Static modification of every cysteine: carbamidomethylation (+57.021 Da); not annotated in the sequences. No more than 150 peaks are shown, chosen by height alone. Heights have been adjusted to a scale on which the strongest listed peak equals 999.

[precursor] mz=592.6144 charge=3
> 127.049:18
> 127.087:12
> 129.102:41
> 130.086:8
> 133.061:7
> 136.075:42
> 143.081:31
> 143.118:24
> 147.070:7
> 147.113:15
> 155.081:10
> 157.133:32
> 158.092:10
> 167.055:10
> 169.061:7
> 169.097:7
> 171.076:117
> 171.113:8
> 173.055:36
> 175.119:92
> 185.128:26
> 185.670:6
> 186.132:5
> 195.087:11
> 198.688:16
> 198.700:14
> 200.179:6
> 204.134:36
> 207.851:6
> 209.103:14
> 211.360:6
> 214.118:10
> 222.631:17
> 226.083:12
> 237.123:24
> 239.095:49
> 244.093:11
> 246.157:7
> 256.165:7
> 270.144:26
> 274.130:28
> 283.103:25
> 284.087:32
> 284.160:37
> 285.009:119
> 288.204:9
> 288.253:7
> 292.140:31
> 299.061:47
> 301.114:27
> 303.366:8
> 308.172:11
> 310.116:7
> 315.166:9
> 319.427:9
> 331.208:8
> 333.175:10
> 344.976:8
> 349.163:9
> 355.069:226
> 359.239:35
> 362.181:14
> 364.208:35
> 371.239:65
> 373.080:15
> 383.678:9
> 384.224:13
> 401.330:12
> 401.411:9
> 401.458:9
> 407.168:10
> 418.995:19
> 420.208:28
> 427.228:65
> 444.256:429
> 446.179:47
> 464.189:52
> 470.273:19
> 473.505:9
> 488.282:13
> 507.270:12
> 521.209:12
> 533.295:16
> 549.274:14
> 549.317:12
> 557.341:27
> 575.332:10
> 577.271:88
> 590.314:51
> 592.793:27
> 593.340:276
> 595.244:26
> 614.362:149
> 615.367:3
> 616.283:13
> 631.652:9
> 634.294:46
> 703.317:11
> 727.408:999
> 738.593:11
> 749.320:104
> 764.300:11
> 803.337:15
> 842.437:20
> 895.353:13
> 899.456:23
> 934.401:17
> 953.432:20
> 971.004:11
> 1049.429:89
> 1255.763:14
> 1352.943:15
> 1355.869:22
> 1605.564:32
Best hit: GPHGDIGDQGDP[Oxidation]GLP[Oxidation]GVR 0.75
Observed mass: 1774.821 Da
Labelled peaks:
175.119,y1
331.208,y3
444.256,y4
222.631,y4^2
557.341,y5
614.362,y6
727.408,y7
364.208,y7^2
842.437,y8
899.456,y9
155.081,b2
292.140,b3
349.163,b4
464.189,b5
577.271,b6
634.294,b7
749.320,b8
934.401,b10
1049.429,b11
158.092,y1-NH3
427.228,y4-NH3
214.118,y4-NH3^2
274.130,b3-H2O
446.179,b5-H2O
616.283,b7-H2O
127.087,a2
549.274,a6
143.081,int P[Oxidation]G-CO
143.118,int IG-CO
171.076,int P[Oxidation]G
171.113,int IG
173.055,int GD
195.087,int HG
244.093,int DQ
270.144,int P[Oxidation]GV
284.160,int P[Oxidation]GL
301.114,int GDQ
310.116,int HGD
407.168,int PHGD
615.367,y6 13C

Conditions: Species: Schistosoma mansoni. Sample details: material: esophageal fragment of adult worm; time: adult, 45 days after mouse infection. The peptides result from digestion with trypsin. Tandem mass spectra were obtained on Q Exactive HF.